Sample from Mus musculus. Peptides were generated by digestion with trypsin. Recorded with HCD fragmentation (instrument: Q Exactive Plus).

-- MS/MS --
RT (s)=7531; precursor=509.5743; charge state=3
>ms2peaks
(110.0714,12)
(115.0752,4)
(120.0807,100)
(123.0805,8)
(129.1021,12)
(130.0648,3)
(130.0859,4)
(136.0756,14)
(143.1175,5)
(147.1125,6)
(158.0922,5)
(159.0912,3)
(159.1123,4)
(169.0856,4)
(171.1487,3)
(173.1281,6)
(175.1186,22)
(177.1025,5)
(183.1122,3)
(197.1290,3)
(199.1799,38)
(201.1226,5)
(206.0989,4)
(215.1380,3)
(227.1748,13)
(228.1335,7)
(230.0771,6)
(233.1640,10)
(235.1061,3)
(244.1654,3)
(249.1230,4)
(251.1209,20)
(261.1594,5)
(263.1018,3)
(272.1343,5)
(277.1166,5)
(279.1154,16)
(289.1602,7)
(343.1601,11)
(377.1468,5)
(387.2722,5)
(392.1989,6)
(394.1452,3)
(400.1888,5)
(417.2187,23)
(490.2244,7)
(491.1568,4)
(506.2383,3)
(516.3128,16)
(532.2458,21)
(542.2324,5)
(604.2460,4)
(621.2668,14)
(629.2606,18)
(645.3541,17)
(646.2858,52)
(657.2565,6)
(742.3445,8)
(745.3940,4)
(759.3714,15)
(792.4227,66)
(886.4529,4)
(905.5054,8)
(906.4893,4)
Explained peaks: 175.1186 y1, 289.1602 y2, 417.2187 y3, 532.2458 y4, 646.2858 y5, 759.3714 y6, 279.1154 b2, 392.1989 b3, 506.2383 b4, 621.2668 b5, 158.0922 y1-NH3, 272.1343 y2-NH3, 400.1888 y3-NH3, 629.2606 y5-NH3, 742.3445 y6-NH3, 604.2460 b5-NH3, 251.1209 a2, 228.1335 internal-LN, 230.0771 internal-ND, 233.1640 internal-FL-CO, 235.1061 internal-DF-CO, 261.1594 internal-FL, 263.1018 internal-DF, 343.1601 internal-LND, 377.1468 internal-NDF, 490.2244 internal-FLND, 120.0807 Imm-F
Candidate: MFLNDFLNDQNR
Certainty: firm, 99%
Chemical formula: C66H99N19O21S | Calculated mass: 1525.6984 Da | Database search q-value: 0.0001 | From protein: Hydroxymethylglutaryl-CoA synthase, cytoplasmic (Hmgcs1, Q8JZK9) | Residues: 278-289 | Residues the ladder does not order: M1-F2